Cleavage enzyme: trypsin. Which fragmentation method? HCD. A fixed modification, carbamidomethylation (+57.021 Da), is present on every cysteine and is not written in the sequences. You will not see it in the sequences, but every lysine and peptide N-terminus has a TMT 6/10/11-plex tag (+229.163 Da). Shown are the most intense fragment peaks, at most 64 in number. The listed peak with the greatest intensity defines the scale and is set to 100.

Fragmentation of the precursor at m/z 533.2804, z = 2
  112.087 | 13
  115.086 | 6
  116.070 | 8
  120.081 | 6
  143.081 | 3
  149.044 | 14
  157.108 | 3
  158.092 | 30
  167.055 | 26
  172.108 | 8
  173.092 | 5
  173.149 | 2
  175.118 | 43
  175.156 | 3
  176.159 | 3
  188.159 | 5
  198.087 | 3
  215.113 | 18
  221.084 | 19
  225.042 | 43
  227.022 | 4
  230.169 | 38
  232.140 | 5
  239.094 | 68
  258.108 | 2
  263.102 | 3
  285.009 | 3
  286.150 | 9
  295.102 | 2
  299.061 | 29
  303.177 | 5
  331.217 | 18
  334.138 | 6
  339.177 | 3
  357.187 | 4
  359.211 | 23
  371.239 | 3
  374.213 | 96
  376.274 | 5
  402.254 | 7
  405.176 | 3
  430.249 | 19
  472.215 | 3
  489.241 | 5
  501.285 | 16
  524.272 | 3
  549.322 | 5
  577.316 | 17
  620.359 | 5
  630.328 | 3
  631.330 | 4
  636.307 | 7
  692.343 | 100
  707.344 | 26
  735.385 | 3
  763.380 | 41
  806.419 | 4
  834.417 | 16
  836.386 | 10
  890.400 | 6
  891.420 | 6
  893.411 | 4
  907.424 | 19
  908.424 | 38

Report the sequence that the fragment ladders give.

The precursor ion (m/z 533.2804, charge 2+) has a neutral mass of 1064.546 Da.

The y ladder begins at 19.018 (water plus a proton) and is read from the C-terminus:
y1 175.118: +156.100 = R
y2 232.140: +57.022 = G
y3 303.177: +71.037 = A
y4 374.213: +71.036 = A
y5 489.241: +115.028 = D
y6 636.307: +147.066 = F
y7 707.344: +71.037 = A
Final y -> MH+: 358.21 = E with the terminal +229.16

Here is the b series, read from the N-terminus and starting from a proton (1.007):
b1 359.211: +358.204 = E with the terminal +229.16
b2 430.249: +71.038 = A
b3 577.316: +147.067 = F
b4 692.343: +115.027 = D
b5 763.380: +71.037 = A
b6 834.417: +71.037 = A
Taking water and the last b ion from MH+ leaves 213.13 = a gap (could be G + R, or N + V, in either order)

The matched peptide reads EAFDAAGR and has a calculated mass of 1064.545 Da.

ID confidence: confident
Marked peaks: imm(R-NH3) at 112.087, int AA-CO at 115.086, imm(F) at 120.081, int AA at 143.081, y1-H2O at 157.108, y1-NH3 at 158.092, y1 at 175.118, y2-NH3 at 215.113, cleaved tag at 230.169, y2 at 232.140, int DAA at 258.108, int FD at 263.102, y3-NH3 at 286.150, y3 at 303.177, a1 at 331.217, int AFD at 334.138, y4-NH3 at 357.187, b1 at 359.211, y4 at 374.213, a2 at 402.254, int AFDA at 405.176, b2 at 430.249, y5-NH3 at 472.215, y5 at 489.241, parent-H2O²⁺ at 524.272, a3 at 549.322, b3 at 577.316, y6 at 636.307, b4 at 692.343, y7 at 707.344, a5 at 735.385, b5 at 763.380, a6 at 806.419, b6 at 834.417